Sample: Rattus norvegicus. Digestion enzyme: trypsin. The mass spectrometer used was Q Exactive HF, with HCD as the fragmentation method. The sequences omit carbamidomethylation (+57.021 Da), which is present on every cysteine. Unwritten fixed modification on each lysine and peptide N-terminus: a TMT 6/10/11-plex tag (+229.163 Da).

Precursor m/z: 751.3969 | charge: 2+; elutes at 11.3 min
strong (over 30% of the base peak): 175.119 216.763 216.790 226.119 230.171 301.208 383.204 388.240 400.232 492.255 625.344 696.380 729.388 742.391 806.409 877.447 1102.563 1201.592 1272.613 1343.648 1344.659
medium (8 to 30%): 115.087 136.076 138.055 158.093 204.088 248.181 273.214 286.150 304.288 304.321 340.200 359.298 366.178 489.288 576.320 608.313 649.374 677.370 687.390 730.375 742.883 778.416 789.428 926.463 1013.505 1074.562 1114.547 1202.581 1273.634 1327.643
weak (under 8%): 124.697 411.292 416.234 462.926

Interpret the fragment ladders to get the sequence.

A precursor at m/z 751.3969 with charge 2+ means a neutral mass of 1500.779 Da.

Take water plus a proton (19.018) as the start and read the y series from the C-terminus:
y1 175.119: +156.101 = R
y3 400.232: +225.113 = a gap, perhaps P + Q
y5 625.344: +225.112 = a gap, perhaps P + Q
y6 696.380: +71.036 = A
y8 926.463: +230.083 = a gap, perhaps E + T
y9 1013.505: +87.042 = S
y10 1114.547: +101.042 = T
y11 1201.592: +87.045 = S
Beyond the last y ion, up to the whole peptide (MH+): 300.19 = A with the terminal +229.16

b series, read from the N-terminus, starting from a proton (1.007):
b1 301.208: +300.201 = A with the terminal +229.16
b2 388.240: +87.032 = S
b3 489.288: +101.048 = T
b4 576.320: +87.032 = S
b5 677.370: +101.050 = T
b6 806.409: +129.039 = E
b7 877.447: +71.038 = A
b9 1102.563: +225.116 = a gap, perhaps P + Q
(MH+ - H2O) less the final b ion: 381.21 = an unassigned stretch

These singly charged ions give only part of the sequence: ASTSTEA(225.116 Da)(225.113 Da)R.

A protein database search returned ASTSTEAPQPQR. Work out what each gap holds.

225.116 = PQ (calculated 225.111)
225.113 = PQ (calculated 225.111)
Whole peptide: calculated 1500.774 Da, measured 1500.779.

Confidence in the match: 0.99
Peaks accounted for:
  158.093 y1-17
  175.119 y1
  226.119 internal PQ
  230.171 cleaved tag
  273.214 a1
  286.150 y2-17
  301.208 b1
  383.204 y3-17
  388.240 b2
  400.232 y3
  489.288 b3
  576.320 b4
  608.313 y5-17
  625.344 y5
  649.374 a5
  677.370 b5
  696.380 y6
  742.391 p-18(2+)
  742.883 p-17(2+)
  778.416 a6
  806.409 b6
  877.447 b7
  926.463 y8
  1013.505 y9
  1074.562 a9
  1102.563 b9
  1114.547 y10
  1201.592 y11